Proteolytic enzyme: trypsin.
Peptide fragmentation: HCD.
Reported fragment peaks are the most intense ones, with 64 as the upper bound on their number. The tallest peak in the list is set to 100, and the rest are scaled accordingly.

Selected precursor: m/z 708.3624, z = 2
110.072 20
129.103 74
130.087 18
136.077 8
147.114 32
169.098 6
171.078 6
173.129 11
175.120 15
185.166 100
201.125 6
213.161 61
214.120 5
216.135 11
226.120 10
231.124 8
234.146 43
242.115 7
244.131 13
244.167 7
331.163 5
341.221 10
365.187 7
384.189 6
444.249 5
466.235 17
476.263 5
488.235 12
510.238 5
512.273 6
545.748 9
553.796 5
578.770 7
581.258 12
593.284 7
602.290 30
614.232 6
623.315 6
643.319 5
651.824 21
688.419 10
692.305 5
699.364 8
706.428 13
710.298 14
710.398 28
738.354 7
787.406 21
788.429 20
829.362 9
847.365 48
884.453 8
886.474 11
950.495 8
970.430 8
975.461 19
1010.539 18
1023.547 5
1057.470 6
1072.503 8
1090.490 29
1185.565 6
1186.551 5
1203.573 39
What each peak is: 147.11 is y1, 234.15 is y2, 365.19 is y3, 466.24 is y4, 581.26 is y5, 847.37 is y7, 975.46 is y8, 488.24 is y8++, 1090.49 is y9, 545.75 is y9++, 1203.57 is y10, 602.29 is y10++, 651.82 is y11++, 213.16 is b2, 706.43 is b6, 950.50 is b8, 129.10 is y1-H2O, 130.09 is y1-NH3, 216.14 is y2-H2O, 829.36 is y7-H2O, 1185.57 is y10-H2O, 1186.55 is y10-NH3, 593.28 is y10-H2O++, 688.42 is b6-H2O, 185.17 is a2, 699.36 is p-H2O++, 244.13 is internal DK, 110.07 is Imm-H
Putative peptide: IVLDKHEDTMSK 99%
Modified residues: none; Monoisotopic mass: 1414.7126 Da; Precursor error: -1.7 ppm; Explained intensity: 68%; Backbone bonds with an ion: 11 of 11